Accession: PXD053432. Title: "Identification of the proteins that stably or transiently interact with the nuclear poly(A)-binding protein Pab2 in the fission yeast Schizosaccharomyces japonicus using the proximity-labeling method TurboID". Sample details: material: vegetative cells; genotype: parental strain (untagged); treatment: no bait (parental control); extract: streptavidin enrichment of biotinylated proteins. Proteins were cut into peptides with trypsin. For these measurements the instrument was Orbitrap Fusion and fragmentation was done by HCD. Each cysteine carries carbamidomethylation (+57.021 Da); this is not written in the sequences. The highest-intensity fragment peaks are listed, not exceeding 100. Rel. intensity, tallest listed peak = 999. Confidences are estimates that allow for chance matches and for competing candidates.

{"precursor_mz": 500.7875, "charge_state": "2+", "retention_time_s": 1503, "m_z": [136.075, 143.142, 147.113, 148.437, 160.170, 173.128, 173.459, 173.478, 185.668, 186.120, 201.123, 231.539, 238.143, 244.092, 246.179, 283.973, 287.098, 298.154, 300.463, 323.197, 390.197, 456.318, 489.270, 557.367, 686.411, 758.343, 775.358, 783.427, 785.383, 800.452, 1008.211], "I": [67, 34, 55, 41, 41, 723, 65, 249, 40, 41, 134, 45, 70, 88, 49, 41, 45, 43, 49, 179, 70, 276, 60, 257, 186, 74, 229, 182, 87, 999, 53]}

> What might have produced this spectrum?
1. SLNETPIVK (0.99)

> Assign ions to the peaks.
{"147.113": "y1", "173.128": "a2", "201.123": "b2", "244.092": "int(NE)", "246.179": "y2", "456.318": "y4", "557.367": "y5", "686.411": "y6", "783.427": "y7-NH3", "800.452": "y7"}

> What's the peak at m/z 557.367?
You are looking at y5 at m/z 557.367, which corresponds to the last 5 residues (TPIVK), charge 1+.

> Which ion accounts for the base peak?
The ion at m/z 800.452 is y7, corresponding to the last 7 residues (NETPIVK), charge 1+.

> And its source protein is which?
Valine--tRNA ligase, mitochondrial (vrs1, B6JVM8), residues 9 to 17.